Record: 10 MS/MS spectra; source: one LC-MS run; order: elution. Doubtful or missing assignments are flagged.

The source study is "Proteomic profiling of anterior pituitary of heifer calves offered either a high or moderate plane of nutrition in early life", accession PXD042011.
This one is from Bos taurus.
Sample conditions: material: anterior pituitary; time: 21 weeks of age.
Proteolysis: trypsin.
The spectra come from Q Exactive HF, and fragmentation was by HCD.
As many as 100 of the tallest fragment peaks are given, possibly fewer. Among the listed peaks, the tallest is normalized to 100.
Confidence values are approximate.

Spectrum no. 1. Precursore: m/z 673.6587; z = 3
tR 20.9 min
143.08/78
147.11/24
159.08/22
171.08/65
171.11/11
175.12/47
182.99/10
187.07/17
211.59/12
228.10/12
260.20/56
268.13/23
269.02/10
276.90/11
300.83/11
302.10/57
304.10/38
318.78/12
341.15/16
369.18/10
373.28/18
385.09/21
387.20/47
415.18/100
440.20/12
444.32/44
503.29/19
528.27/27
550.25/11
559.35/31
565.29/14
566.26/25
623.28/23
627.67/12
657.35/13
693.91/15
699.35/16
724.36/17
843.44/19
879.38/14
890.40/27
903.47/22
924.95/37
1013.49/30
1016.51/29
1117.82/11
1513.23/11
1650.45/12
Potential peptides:
1) GP(ox)P(ox)GPQGPP(ox)GP(ox)P(ox)GPSFKPDR	35%
Observed mass: 2017.954 Da
Fragment ions: {"a2": 143.08, "b2": 171.08, "y1": 175.12, "P(ox)GP internal": 268.13, "b4": 341.15, "y3": 387.20, "y10^2": 565.29, "b6": 566.26, "b7": 623.28, "b10": 890.40, "y8": 903.47, "y18^2": 924.95, "y9": 1016.51}

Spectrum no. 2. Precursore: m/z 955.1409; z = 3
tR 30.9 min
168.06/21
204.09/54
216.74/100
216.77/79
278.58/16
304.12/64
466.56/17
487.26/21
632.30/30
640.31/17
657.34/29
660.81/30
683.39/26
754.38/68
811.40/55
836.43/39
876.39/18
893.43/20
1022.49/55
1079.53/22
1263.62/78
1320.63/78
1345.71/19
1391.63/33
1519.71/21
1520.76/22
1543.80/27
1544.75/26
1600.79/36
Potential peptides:
1) GPKGENGPVGPTGPVGAAGPSGPNGPP(ox)GPAGSR	40%
Observed mass: 2862.401 Da
Fragment ions: {"y5": 487.26, "y14^2": 632.30, "b7": 640.31, "y7": 657.34, "y15^2": 660.81, "y8": 754.38, "y9": 811.40, "b9": 836.43, "b10": 893.43, "y11": 1022.49, "y12": 1079.53, "y14": 1263.62, "y15": 1320.63, "y18": 1519.71, "b18": 1543.80, "b19": 1600.79}

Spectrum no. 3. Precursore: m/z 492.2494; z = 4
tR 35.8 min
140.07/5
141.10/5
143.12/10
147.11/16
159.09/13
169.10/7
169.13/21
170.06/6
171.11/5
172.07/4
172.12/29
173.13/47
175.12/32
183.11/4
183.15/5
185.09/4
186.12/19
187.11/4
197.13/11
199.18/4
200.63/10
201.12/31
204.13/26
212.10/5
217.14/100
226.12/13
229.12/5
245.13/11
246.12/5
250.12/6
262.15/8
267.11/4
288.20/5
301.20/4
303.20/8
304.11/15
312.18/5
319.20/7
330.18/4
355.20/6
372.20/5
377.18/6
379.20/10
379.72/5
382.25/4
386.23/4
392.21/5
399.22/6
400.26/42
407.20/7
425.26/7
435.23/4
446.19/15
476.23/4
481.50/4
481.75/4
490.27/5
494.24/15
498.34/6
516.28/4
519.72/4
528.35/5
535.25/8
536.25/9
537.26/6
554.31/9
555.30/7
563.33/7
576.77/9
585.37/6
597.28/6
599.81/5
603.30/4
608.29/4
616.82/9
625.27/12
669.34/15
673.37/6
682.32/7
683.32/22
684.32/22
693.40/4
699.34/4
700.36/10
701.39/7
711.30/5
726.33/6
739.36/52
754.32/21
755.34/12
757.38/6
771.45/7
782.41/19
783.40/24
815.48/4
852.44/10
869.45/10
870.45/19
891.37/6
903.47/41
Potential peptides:
1) RSYSMEHFRWGKPVGK via the M+1 peak	90%
Chemical formula: C89H133N27O22S
Bond coverage: 13 of 15
Source protein: Pro-opiomelanocortin (POMC, P01190)
Observed mass: 1964.968 Da (M+1 peak)
Residues the ladder does not order: R1-Y3
Fragment ions: {"y1": 147.11, "W immonium": 159.09, "y2-H2O": 186.12, "y2-NH3": 187.11, "y4^2": 200.63, "y2": 204.13, "y3": 303.20, "WGK internal": 372.20, "y4-H2O": 382.25, "y7^2": 386.23, "y4": 400.26, "b3": 407.20, "b7^2": 446.19, "b4-H2O": 476.23, "b4": 494.24, "b8^2": 519.72, "y5": 528.35, "y6": 585.37, "a5": 597.28, "b5": 625.27, "a6": 726.33, "b6": 754.32, "y7": 771.45, "y14-H2O^2": 852.44, "b7": 891.37}

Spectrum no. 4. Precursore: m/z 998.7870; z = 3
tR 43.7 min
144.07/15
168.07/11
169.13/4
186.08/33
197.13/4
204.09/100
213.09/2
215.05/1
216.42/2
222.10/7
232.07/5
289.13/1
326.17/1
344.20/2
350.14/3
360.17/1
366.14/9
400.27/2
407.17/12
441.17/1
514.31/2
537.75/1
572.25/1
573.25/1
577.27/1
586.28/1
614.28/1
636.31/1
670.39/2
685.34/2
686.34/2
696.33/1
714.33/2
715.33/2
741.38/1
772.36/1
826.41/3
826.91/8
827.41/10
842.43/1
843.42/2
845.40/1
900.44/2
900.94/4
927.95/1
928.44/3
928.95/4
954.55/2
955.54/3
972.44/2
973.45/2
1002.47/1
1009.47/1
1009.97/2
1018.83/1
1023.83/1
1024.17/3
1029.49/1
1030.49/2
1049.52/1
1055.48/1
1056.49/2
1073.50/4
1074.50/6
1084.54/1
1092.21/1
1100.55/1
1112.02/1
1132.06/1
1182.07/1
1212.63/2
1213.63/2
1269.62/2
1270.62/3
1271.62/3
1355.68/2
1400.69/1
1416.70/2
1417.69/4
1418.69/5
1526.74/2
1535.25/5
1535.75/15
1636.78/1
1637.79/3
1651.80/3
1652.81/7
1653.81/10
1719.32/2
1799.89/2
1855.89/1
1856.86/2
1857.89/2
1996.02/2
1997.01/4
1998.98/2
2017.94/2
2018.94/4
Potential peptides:
1) GQPGYPSSAEYSQPSRAPSAYHHSSESK via the M+2 peak	40%
Observed mass: 2993.339 Da (M+2 peak)
Fragment ions: {"y14^2": 772.36, "y17^2": 928.44, "y17^2 iso1": 928.95, "b20^2": 1009.97, "y19^2": 1074.50, "y17": 1855.89, "b20": 2018.94}

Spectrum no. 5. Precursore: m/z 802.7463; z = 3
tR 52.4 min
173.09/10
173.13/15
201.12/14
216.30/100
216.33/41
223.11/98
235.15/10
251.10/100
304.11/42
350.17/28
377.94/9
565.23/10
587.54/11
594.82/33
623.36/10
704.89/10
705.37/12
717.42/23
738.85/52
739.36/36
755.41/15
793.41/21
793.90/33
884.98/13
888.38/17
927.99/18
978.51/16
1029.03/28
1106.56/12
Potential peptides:
1) SYVTTSTR(cit)TYSLGSALRPTTSR	40%
Observed mass: 2405.217 Da
Fragment ions: {"a2": 223.11, "b2": 251.10, "b3": 350.17, "y12^2": 623.36, "y13^2": 704.89, "y14^2": 755.41, "y17^2": 927.99, "y18^2": 978.51, "y19^2": 1029.03}

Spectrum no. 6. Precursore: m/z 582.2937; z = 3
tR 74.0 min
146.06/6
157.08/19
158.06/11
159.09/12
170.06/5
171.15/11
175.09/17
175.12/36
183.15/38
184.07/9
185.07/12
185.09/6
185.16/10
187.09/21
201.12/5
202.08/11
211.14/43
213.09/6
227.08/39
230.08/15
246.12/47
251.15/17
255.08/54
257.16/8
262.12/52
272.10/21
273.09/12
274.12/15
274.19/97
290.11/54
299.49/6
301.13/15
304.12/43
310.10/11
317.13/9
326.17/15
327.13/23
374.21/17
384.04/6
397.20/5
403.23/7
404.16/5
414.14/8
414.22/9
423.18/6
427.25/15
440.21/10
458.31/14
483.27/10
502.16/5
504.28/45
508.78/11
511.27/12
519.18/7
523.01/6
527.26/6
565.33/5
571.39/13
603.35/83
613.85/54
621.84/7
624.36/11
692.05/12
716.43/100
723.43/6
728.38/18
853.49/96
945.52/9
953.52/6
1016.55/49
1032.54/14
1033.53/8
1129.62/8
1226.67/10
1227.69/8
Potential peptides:
1) SW(ox)NDPLYHLVTEVR	75%
Observed mass: 1743.859 Da
Fragment ions: {"W immonium": 159.09, "y1": 175.12, "PL-CO internal": 183.15, "DP-CO internal": 185.09, "VT internal": 201.12, "ND-CO internal": 202.08, "PL internal": 211.14, "DP internal": 213.09, "ND internal": 230.08, "HL internal": 251.15, "y2-NH3": 257.16, "a2": 262.12, "b2-H2O": 272.10, "y2": 274.19, "b2": 290.11, "YH internal": 301.13, "W(ox)N internal": 317.13, "DPL internal": 326.17, "NDP internal": 327.13, "PLY internal": 374.21, "y3": 403.23, "b3": 404.16, "LYH internal": 414.22, "y7^2": 427.25, "NDPL internal": 440.21, "b4-NH3": 502.16, "y4": 504.28, "y8^2": 508.78, "PLYH internal": 511.27, "b4": 519.18, "y9^2": 565.33, "y5": 603.35, "y10^2": 613.85, "y6": 716.43, "y12^2": 728.38, "y7": 853.49, "y8": 1016.55}

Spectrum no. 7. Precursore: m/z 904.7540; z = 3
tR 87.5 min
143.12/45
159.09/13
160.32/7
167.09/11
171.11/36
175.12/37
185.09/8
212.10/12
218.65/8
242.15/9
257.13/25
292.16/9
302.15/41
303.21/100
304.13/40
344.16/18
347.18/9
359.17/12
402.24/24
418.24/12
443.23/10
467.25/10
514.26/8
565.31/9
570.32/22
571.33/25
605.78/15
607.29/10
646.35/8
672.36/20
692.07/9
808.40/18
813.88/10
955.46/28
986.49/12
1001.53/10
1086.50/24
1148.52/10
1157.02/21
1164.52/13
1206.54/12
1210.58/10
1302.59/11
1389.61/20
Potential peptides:
1) AVMVSHYIH(cam)DLSSEMFNEFDKR	35%
2) AVMVSH(cam)YIHDLSSEMFNEFDKR	20%
3) AVMVSHYIHD(cam)LSSEMFNEFDKR	5%
The peaks do not settle the modification site.
Observed mass: 2711.240 Da
Fragment ions, taking the likeliest candidate: {"a2": 143.12, "b2": 171.11, "y1": 175.12, "b3": 302.15, "y2": 303.21, "y3": 418.24, "y4": 565.31, "b10^2": 605.78, "b6-H2O": 607.29, "y6": 808.40, "b14^2": 813.88, "y7": 955.46, "y8": 1086.50, "b10": 1210.58, "y10": 1302.59, "y11": 1389.61}

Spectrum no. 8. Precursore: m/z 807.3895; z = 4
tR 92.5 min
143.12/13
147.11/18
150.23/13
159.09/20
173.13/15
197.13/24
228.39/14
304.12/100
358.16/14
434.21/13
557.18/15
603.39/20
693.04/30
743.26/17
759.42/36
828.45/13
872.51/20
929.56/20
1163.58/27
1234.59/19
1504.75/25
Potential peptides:
1) ELDFWQEGWRLEHEDPNDPQTPLVFK via the M+1 peak	60%
Observed mass: 3225.529 Da (M+1 peak)
Fragment ions: {"y1": 147.11, "W immonium": 159.09, "y3^2": 197.13, "b3": 358.16, "y5": 603.39}

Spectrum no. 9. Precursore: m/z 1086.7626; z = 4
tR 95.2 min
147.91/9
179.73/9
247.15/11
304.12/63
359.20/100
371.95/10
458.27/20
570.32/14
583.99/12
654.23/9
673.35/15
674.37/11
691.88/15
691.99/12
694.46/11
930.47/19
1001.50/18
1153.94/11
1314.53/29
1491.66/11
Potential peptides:
1) GMFGAHPGHSYGDPP(ox)GPPPAQLFQESELFYLAQESQVPSR via the M+2 peak	45%
Observed mass: 4343.021 Da (M+2 peak)
Fragment ions: {"y3": 359.20, "y4": 458.27, "y8": 930.47, "y9": 1001.50, "b13": 1314.53}

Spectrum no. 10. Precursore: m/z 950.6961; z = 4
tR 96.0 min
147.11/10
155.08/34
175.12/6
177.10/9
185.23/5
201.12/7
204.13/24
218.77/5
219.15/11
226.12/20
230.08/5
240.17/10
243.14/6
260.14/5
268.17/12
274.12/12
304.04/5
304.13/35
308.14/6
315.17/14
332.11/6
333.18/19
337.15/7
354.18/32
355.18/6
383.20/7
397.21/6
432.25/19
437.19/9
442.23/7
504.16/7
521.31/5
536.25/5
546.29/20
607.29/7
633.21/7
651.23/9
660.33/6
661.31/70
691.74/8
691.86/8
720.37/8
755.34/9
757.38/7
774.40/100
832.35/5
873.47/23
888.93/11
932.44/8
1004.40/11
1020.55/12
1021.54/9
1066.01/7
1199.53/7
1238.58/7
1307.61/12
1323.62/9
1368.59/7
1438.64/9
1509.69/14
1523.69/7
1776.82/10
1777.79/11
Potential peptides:
1) GPLPGVEFVLEHDGEEAPQQFSEDGDFVIN(deam)NVEGK	80%
2) GPLPGVEFVLEHDGEEAPQQFSEDGDFVINN(deam)VEGK	5%
The peaks do not settle the modification site.
Source protein: Immunoglobulin superfamily member 1 (IGSF1, A0AAA9SNC4)
Observed mass: 3798.755 Da
Fragment ions, taking the likeliest candidate: {"y1": 147.11, "b2": 155.08, "y2": 204.13, "PQ internal": 226.12, "N(deam)N internal": 230.08, "a3": 240.17, "b3": 268.17, "y3-H2O": 315.17, "y3": 333.18, "PQQ internal": 354.18, "PGVE internal": 383.20, "y4": 432.25, "VIN(deam)N internal": 442.23, "b6": 521.31, "y5": 546.29, "y6": 661.31, "y7-NH3": 757.38, "y7": 774.40, "y8": 873.47, "b17^2": 888.93, "y9": 1020.55, "b23-NH3^2": 1238.58, "y12": 1307.61, "y14": 1523.69}